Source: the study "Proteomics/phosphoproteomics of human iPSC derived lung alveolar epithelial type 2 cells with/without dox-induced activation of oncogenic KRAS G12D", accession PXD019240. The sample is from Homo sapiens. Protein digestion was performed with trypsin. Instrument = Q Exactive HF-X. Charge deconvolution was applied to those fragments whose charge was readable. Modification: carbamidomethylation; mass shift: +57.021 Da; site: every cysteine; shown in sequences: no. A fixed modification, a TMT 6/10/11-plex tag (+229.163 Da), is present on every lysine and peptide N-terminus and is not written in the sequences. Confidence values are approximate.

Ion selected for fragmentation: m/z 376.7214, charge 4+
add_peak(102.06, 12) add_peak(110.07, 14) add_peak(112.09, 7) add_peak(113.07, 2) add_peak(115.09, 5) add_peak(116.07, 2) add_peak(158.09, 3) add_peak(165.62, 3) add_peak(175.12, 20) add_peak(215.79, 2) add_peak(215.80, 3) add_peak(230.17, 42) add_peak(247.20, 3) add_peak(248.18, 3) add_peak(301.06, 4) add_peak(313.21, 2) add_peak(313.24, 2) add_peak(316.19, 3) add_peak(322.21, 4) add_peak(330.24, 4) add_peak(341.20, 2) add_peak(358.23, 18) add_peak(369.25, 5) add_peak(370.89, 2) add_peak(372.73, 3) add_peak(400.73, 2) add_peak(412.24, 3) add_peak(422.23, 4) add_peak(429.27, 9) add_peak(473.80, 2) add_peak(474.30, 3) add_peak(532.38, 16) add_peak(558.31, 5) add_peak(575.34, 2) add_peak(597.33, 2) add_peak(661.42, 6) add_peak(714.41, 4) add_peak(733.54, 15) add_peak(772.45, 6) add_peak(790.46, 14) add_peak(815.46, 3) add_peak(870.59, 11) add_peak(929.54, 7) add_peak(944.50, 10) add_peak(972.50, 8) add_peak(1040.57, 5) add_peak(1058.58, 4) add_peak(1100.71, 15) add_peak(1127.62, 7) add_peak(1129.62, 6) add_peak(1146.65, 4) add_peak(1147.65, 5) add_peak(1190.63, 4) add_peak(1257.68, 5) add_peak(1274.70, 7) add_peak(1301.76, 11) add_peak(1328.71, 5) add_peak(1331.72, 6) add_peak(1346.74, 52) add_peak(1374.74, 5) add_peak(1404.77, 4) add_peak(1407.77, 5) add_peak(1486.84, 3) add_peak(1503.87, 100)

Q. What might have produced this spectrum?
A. QAEREEKR, very high, 99%

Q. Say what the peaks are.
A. 175.12 -> y(1), 532.38 -> y(2), 661.42 -> y(3), 790.46 -> y(4), 316.19 -> y(5)^3, 1146.65 -> y(7), 358.23 -> b(1), 429.27 -> b(2), 558.31 -> b(3), 714.41 -> b(4), 422.23 -> b(5)^2, 972.50 -> b(6), 158.09 -> y(1)-17, 322.21 -> y(3)-18^2, 772.45 -> y(4)-18, 929.54 -> y(5)-17, 1058.58 -> y(6)-17, 1129.62 -> y(7)-17, 412.24 -> b(2)-17, 330.24 -> a(1), 944.50 -> a(6), 1503.87 -> precursor, 102.06 -> imm E, 112.09 -> imm R-17, 230.17 -> cleaved tag, 1147.65 -> y(7)+i